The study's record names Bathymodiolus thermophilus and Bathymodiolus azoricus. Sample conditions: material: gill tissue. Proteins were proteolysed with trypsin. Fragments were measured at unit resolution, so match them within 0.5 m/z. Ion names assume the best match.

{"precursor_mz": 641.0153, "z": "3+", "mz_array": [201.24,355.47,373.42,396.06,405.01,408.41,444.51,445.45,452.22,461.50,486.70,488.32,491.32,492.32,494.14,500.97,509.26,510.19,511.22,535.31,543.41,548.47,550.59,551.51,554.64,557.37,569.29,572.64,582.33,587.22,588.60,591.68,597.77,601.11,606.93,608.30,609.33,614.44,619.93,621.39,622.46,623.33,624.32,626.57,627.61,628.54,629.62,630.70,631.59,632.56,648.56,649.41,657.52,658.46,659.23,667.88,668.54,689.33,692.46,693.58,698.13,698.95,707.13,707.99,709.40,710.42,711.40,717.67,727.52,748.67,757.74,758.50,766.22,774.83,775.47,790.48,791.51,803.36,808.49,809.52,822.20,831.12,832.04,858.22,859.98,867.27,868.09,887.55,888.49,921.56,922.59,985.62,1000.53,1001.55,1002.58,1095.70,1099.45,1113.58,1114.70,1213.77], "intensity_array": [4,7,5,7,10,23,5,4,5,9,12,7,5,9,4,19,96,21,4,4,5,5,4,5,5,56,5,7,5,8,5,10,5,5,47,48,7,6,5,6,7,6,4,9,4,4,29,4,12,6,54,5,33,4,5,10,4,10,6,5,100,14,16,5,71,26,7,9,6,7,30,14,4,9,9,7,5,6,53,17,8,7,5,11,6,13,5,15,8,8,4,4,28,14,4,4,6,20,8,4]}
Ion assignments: y4 (509.26); y5 (608.30); y6 (709.40); y7 (808.49); y7++ (405.01); y8 (921.56); y8++ (461.50); y12++ (667.88); y13++ (717.67); y14++ (774.83); y16++ (867.27); b5 (488.32); b9 (887.55); b10 (1000.53); b10++ (500.97); b11 (1113.58); b11++ (557.37); b12++ (606.93); b13++ (657.52); b14++ (707.13); b15++ (757.74); b16++ (831.12); y7-H2O (790.48); y16-H2O++ (858.22); b6-H2O (569.29); b13-H2O++ (648.56); b14-H2O++ (698.13); b16-H2O++ (822.20); y4 13C (510.19); y5 13C (609.33); y6 13C (710.42); y7 13C (809.52); b9 13C (888.49); y8 13C (922.59); b10 13C (1001.55); b11 13C (1114.70)
Top hit: TSALDVGDKIIVTVTM[Oxidation]NK
Confidence: confident, 99%
Mods: oxidation on M16; Chemical formula: C82H145N21O29S; Calculated monoisotopic mass: 1920.0238 Da; Explained intensity: 68%; Cleavages seen: 12 of 17; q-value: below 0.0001; Order taken from the database: T1-S2, A3-L4, G7-K9, N17-K18